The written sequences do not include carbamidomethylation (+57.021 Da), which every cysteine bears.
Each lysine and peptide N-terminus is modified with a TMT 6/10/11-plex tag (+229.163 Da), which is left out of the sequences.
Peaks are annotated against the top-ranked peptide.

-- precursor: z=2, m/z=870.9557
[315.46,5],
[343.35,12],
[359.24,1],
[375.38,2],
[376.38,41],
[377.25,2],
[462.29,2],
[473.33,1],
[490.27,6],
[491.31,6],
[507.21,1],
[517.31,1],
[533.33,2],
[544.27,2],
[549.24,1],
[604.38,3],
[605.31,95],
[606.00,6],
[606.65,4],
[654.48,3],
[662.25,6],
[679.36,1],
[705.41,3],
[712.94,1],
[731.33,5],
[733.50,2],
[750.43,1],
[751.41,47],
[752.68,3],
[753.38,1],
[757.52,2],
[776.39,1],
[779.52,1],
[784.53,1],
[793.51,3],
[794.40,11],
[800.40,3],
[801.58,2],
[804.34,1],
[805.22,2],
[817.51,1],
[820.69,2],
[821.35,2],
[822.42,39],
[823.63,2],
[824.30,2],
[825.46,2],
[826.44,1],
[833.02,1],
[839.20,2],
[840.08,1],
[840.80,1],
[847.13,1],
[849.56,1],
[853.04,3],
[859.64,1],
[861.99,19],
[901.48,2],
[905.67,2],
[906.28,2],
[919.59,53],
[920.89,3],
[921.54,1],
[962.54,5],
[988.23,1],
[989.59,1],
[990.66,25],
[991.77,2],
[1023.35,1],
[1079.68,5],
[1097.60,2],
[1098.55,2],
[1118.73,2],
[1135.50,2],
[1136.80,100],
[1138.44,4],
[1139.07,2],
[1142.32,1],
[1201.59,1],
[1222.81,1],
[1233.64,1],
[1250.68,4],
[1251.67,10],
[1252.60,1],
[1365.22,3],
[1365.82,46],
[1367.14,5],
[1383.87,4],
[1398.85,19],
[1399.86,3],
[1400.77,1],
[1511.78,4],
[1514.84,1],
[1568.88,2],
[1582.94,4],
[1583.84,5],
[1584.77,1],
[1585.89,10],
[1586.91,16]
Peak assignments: y1 (376.38), y3 (654.48), y4 (751.41), y6 (919.59), y7 (1079.68), y8 (1136.80), y9 (1251.67), y10 (1398.85), b1 (343.35), b2 (490.27), b3 (605.31), b7 (990.66), b9 (1250.68), b10 (1365.82), y8-H2O (1118.73), a1 (315.46), a2 (462.29), a5 (794.40), a7 (962.54), y5 or b5 (822.42), precursor-H2O²⁺ (861.99), y1 iso1 (377.25), b7 iso1 (991.77), y9 iso1 (1252.60), y10 iso1 (1399.86)
Candidate sequences:
  IFDGCPAPYDK	0.99
Elemental formula: C74[13C]8H123N15[15N]2O22S
Calculated monoisotopic mass: 1739.8958 Da
Intensity explained: 76%
Protein: 60S ribosomal protein L13a (PAPYR_5686, A0ABQ8UI61)
Taxon: Paratrimastix pyriformis
Precursor neutral mass: 1739.897 Da
Order not fixed by the main ion series: P6-A7

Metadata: Species sampled: Paratrimastix pyriformis. Recorded for this sample: material: cells; tmt channels: differential centrifugation subcellular fractions (LOPIT). The digesting enzyme was trypsin. Acquisition details: instrument Orbitrap Fusion, fragmentation CID. Low-resolution MS/MS; allow 0.5 m/z on fragment masses.